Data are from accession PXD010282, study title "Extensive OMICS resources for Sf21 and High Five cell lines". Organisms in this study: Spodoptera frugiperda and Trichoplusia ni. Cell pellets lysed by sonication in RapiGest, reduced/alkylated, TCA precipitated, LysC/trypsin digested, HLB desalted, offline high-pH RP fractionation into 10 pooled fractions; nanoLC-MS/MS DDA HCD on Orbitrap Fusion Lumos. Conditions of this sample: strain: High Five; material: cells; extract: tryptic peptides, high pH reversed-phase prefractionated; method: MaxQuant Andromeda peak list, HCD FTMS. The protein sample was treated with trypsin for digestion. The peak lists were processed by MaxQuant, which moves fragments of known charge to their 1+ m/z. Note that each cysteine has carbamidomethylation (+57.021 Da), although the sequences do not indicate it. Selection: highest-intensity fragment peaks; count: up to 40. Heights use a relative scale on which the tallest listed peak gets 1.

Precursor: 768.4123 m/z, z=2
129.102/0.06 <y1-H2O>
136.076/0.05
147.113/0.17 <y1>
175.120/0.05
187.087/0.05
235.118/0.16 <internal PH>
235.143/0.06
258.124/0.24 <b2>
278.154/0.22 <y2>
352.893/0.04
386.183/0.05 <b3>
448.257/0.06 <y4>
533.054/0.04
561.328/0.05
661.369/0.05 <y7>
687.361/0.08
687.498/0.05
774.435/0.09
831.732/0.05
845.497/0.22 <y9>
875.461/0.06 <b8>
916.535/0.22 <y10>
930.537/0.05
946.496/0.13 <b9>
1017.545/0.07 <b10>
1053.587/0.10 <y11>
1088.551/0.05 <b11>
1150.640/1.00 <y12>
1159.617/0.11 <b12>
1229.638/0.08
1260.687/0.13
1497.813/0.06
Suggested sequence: AWQPHAALAAAAVMK
Assignment confidence: 0.99
Runners-up: none close
Elemental formula: C70H110N20O17S
Mass error: +1.4 ppm
Protein match: Uncharacterized protein LOC113500689 isoform X1 (LOC113500689, A0A7E5WAZ4)
Position in protein: 554-568
Taxon: Trichoplusia ni